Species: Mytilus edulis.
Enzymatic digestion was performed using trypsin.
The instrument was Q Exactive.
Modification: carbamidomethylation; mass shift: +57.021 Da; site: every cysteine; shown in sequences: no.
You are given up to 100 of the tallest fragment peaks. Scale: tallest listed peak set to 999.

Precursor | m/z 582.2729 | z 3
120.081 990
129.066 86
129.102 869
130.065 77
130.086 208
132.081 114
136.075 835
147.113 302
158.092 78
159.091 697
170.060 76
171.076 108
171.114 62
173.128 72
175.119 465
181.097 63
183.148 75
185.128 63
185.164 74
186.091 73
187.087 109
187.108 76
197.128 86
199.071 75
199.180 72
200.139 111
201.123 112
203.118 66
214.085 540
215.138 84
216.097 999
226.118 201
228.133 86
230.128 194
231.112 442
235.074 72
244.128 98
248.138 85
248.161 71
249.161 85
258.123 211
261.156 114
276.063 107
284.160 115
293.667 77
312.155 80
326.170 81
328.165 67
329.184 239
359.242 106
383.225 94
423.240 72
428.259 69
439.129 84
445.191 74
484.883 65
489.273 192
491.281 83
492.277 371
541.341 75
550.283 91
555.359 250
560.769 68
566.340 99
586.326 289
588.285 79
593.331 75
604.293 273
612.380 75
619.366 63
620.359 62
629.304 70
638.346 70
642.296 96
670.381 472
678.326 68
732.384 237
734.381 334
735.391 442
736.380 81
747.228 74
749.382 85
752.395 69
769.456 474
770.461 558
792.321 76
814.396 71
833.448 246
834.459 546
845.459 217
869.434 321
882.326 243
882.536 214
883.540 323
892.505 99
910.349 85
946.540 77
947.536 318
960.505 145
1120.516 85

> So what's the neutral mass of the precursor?
Take the m/z, subtract 1.00728, multiply what remains by 3, and you get 1743.797 Da.

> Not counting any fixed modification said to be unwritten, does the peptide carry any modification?
No.

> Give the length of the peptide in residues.
13 residues long.

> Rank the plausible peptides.
QFWYCDLKDDLNK (prob. 99%)

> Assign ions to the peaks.
120.08: imm F
129.10: y1-H2O+
130.09: y1-NH3+
136.08: imm Y
147.11: y1+
159.09: imm W
244.13: y2-NH3+
248.14: a2+
258.12: b2-H2O+
261.16: y2+
423.24: y7++
439.13: internal YCD
445.19: b3-NH3+
489.27: y4+
560.77: y9++
604.29: y5+
642.30: y10++
732.38: y6+
845.46: y7+
882.33: b6-H2O+
960.51: y8+
1120.52: y9+